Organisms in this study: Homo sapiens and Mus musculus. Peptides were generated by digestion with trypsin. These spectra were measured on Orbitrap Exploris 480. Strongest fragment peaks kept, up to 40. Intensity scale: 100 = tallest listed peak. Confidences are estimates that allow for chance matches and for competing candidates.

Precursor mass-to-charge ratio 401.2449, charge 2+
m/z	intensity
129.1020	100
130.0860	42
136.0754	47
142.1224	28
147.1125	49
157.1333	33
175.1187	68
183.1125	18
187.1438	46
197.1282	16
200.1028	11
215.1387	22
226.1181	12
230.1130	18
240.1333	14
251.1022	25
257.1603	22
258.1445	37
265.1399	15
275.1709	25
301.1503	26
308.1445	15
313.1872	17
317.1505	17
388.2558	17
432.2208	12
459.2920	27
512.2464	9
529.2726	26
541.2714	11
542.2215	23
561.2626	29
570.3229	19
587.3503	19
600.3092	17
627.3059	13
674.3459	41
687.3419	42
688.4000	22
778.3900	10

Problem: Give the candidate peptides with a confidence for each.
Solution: LTQAIQK [very likely] or ITQALQK [long shot]
The sequence fits with Ile and with Leu.

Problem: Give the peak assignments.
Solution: 129.1020 = y1-H2O | 130.0860 = y1-NH3 | 147.1125 = y1 | 187.1438 = a2 | 197.1282 = b2-H2O | 215.1387 = b2 | 257.1603 = y2-H2O | 258.1445 = y2-NH3 | 275.1709 = y2 | 301.1503 = TQA internal | 313.1872 = QAI internal | 388.2558 = y3 | 459.2920 = y4 | 570.3229 = y5-NH3 | 587.3503 = y5 | 688.4000 = y6

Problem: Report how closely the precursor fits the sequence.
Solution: The m/z should be 401.2451 in theory, so the error is -0.4 ppm.

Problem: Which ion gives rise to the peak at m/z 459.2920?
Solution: The signal at m/z 459.2920 corresponds to y4, namely the last 4 residues (AIQK), charge 1+.

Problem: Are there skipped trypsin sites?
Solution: Missed cleavages: none.